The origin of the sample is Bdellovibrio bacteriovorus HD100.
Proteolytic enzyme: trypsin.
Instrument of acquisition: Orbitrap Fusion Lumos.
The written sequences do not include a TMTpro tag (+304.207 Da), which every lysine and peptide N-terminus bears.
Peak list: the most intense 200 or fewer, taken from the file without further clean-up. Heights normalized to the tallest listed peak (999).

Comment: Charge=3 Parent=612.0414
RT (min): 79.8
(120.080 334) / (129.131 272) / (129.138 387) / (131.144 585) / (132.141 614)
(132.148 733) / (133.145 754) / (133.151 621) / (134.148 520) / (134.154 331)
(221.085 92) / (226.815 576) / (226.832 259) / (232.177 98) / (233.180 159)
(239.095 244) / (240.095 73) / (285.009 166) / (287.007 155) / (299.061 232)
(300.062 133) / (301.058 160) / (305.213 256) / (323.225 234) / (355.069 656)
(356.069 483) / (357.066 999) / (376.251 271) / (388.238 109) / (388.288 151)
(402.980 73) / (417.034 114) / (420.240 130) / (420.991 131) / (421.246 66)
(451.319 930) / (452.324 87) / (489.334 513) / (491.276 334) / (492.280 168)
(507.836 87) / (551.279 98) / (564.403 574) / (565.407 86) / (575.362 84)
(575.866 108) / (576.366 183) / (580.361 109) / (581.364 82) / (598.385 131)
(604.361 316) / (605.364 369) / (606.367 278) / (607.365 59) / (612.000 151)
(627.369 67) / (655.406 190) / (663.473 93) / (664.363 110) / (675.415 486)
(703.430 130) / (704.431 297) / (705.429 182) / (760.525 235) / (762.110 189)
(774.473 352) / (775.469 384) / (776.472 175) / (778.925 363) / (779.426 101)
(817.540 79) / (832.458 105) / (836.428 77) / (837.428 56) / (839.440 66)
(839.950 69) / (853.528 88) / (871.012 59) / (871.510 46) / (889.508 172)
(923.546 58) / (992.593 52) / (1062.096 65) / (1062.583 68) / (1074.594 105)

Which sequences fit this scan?
AIWVDQGPVLK
Conf.: 0.99

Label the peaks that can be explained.
451.319: y1 | 564.403: y2 | 663.473: y3 | 760.525: y4 | 817.540: y5 | 376.251: b1 | 489.334: b2 | 675.415: b3 | 889.508: b5 | 1074.594: b7 | 305.213: intact tag | 129.131: reporter ion | 129.138: reporter ion | 131.144: reporter ion | 132.141: reporter ion | 132.148: reporter ion | 133.145: reporter ion | 133.151: reporter ion | 134.148: reporter ion | 134.154: reporter ion | 452.324: y1 iso1 | 565.407: y2 iso1

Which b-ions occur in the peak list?
b1, b2, b3, b5 and b7.

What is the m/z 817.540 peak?
m/z 817.540 is due to y5, that is, the last 5 residues (GPVLK), charge 1+.